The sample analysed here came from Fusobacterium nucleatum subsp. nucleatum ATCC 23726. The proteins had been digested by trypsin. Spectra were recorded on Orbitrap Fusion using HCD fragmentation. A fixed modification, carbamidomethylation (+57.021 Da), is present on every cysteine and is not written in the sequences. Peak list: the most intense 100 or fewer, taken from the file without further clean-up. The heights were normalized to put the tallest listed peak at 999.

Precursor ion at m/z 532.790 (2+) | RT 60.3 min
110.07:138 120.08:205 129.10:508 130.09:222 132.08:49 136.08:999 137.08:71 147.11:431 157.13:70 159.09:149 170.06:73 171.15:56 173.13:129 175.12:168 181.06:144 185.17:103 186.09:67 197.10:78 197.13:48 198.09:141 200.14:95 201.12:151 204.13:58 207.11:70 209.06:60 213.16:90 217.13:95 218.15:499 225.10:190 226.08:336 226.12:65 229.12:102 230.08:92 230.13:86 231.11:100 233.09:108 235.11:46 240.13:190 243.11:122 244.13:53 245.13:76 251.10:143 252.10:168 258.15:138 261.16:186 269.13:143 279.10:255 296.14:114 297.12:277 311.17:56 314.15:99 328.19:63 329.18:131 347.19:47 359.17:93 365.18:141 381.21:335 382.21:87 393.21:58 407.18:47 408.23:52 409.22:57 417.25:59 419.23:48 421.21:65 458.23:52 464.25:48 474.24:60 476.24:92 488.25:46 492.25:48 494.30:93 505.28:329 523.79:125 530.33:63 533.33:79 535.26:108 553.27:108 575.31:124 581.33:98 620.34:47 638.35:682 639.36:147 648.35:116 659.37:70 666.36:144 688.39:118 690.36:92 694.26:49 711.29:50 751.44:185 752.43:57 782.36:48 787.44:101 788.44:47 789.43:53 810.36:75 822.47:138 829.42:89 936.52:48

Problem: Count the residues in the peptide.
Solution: Its length is 10 residues.

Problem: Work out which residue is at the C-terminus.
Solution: The residue is lysine (K).

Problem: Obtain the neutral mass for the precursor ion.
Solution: Neutral mass: 1063.565 Da; formula: (m/z − 1.00728) × 2.

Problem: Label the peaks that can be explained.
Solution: y1 +K = 147.11 | y2 +A = 218.15 | y3 +Y = 381.21 | y4 +L = 494.30 | y5 +S = 581.33 | y6 +G = 638.35 | y7 +L = 751.44 | y8 +A = 822.47 | y9 +N = 936.52 | b2 +QN = 243.11 | b3 +A = 314.15 | y1-H2O = 129.10 | y1-NH3 = 130.09 | y2-H2O = 200.14 | y2-NH3 = 201.12 | y6-H2O = 620.34 | b2-H2O = 225.10 | b2-NH3 = 226.08 | b3-H2O = 296.14 | b3-NH3 = 297.12 | b4-H2O = 409.22 | b6-H2O = 553.27 | b7-H2O = 666.36 | b8-H2O = 829.42 | precursor-H2O²⁺ = 523.79 | internal-NA = 186.09 | internal-YA-CO = 207.11 | internal-YA = 235.11 | internal-LGS-H2O = 240.13 | internal-LGS = 258.15 | internal-ALGS = 329.18 | internal-GSLY = 421.21 | imm Y = 136.08 | imm Y 13C = 137.08 | y6 13C = 639.36

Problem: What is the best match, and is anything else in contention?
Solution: QNALGSLYAK
Conf.: confident, 99%